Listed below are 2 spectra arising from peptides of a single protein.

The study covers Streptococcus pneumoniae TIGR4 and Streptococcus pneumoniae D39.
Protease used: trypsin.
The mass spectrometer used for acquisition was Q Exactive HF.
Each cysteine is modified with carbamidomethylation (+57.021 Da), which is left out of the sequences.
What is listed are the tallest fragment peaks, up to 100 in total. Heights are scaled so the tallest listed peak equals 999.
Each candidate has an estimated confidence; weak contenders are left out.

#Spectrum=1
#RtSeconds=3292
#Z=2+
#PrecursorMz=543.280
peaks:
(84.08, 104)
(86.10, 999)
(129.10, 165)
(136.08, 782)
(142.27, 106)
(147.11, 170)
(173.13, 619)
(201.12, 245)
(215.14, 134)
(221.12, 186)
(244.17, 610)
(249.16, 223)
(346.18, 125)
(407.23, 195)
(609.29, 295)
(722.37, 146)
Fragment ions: 84.08 [K-NH3 immonium], 86.10 [L/I immonium], 129.10 [y1-H2O], 136.08 [Y immonium], 147.11 [y1], 173.13 [a2], 201.12 [b2], 244.17 [y2], 346.18 [b3-H2O], 407.23 [y3], 609.29 [y5], 722.37 [y6]
Putative peptide: LSYISDYPK
How sure: high
Next best: ISYISDYPK - very low

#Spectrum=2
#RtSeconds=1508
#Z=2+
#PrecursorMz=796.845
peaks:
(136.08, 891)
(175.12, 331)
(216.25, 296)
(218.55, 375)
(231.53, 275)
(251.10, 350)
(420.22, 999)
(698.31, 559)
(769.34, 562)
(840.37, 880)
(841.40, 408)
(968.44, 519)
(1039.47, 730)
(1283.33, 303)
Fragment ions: 136.08 [Y immonium], 175.12 [y1], 251.10 [b2], 420.22 [y4], 698.31 [y6], 769.34 [y7], 840.37 [y8], 968.44 [y9], 1039.47 [y10]
Putative peptide: YSSSEAQAAYDSASR
How sure: very high

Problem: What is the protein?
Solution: Efflux transporter, RND family protein, MFP subunit (SPD_0686, A0A0H2ZLT7, Streptococcus pneumoniae).

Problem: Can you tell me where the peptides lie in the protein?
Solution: YSSSEAQAAYDSASR (103-117), LSYISDYPK (270-278).

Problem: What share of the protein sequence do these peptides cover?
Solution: They account for 24 of the protein's 399 residues (6%).